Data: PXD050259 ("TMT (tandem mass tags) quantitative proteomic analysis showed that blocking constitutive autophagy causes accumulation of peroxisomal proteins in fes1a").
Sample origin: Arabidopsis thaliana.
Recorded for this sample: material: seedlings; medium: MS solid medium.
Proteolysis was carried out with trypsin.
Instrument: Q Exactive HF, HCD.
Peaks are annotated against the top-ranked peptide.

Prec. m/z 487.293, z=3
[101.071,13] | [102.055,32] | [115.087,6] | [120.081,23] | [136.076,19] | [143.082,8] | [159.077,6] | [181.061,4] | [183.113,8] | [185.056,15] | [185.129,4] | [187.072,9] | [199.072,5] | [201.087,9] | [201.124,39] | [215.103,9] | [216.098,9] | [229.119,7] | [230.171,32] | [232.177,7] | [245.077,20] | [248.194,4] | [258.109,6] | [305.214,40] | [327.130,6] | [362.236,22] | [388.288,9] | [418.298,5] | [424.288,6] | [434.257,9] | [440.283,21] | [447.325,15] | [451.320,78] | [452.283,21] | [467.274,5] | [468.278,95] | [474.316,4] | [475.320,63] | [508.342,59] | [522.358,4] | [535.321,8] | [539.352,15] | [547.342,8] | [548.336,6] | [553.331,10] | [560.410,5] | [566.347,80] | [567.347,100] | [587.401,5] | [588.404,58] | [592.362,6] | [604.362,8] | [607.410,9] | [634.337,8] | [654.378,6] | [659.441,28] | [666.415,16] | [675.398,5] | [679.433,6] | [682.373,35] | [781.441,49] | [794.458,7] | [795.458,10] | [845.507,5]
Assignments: 136.076 [immonium Y], 305.214 [cleaved tag], 440.283 [a1], 451.320 [y1], 468.278 [b1], 539.352 [a2], 548.336 [y2-H2O], 566.347 [y2], 567.347 [b2], 666.415 [b3], 679.433 [y3], 781.441 [b4], 794.458 [y4]
Suggested sequence: [+304.2071]-YVVDIDK[+304.2071], 0.80; or [+304.2071]-YVVDLDK[+304.2071], 0.20